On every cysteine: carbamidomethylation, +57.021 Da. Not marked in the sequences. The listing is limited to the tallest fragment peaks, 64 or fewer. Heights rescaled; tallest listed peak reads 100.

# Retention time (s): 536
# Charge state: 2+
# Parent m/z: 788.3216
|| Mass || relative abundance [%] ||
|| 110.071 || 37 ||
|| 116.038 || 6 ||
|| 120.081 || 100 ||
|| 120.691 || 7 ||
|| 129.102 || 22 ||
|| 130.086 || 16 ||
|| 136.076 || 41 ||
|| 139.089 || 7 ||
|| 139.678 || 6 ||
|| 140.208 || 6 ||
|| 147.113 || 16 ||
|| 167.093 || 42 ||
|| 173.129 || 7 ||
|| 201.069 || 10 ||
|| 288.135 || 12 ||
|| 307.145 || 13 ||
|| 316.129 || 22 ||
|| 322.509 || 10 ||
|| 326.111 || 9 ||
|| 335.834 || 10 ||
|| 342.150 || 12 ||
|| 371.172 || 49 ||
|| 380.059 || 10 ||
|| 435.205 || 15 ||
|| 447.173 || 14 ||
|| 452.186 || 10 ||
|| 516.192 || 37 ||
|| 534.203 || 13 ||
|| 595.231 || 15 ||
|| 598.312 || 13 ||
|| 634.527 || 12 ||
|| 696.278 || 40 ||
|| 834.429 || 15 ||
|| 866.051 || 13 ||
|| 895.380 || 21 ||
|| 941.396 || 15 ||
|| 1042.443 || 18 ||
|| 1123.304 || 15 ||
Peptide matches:
- (pyro)-QGFMSFAQTCGACK (99%)
Theoretical neutral mass: 1574.6316 Da; Bonds covered: 9 of 13; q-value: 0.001; Precursor neutral mass: 1574.629 Da; Order not fixed by the main ion series: Q1-F3, A7-Q8, G11-A12
Fragment matches: 147.113: y1; 307.145: y2; 435.205: y4; 595.231: y5; 696.278: y6; 895.380: y8; 1042.443: y9; 316.129: b3; 447.173: b4; 534.203: b5; 129.102: y1-H2O; 130.086: y1-NH3; 516.192: b5-H2O; 288.135: a3; 120.081: imm F

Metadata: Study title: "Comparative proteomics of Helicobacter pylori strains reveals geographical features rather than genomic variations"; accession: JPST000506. Experimental condition: organism: Helicobacter pylori. Protein cleavage by trypsin.